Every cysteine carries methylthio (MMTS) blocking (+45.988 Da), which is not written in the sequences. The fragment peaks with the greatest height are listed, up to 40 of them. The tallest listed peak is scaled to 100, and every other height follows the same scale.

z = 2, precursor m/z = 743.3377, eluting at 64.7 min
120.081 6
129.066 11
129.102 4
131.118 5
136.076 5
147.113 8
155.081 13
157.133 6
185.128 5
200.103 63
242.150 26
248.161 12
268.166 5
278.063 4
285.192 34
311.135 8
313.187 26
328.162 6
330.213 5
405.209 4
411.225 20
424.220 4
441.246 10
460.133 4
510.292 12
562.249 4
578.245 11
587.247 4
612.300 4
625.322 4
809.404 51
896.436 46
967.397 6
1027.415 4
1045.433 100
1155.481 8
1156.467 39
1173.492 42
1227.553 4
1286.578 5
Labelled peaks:
b(2): 129.066
y(1)-H2O: 129.102
immonium Y: 136.076
y(1): 147.113
internal AL-CO: 157.133
internal AL: 185.128
b(3): 200.103
internal LQ: 242.150
y(2): 248.161
internal QC: 278.063
a(4): 285.192
b(4): 313.187
y(7)++: 405.209
y(3): 411.225
b(5)-NH3: 424.220
b(5): 441.246
y(4): 510.292
internal PSDVY: 562.249
y(10)-H2O++: 578.245
y(10)++: 587.247
y(5): 625.322
y(7): 809.404
y(8): 896.436
y(9)-H2O: 1027.415
y(9): 1045.433
y(10)-H2O: 1155.481
y(10)-NH3: 1156.467
y(10): 1173.492
y(11): 1286.578
Proposed sequence: AGALQCSPSDVYTK
Est. probability: 99%
Error: -2.1 ppm; Backbone bonds with an ion: 11 of 13; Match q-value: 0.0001; Measured neutral mass: 1484.661 Da; Order not fixed by the main ion series: A1-G2, P8-S9

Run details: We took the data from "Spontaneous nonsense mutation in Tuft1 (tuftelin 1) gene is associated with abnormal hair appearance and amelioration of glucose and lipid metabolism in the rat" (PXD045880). Sample origin: Rattus norvegicus. Conditions of this sample: strain: BXH6 recombinant inbred; material: liver; genotype: wild type. Peptides were produced with trypsin as the protease. Instrument: Orbitrap Exploris 480 (fragmentation by HCD).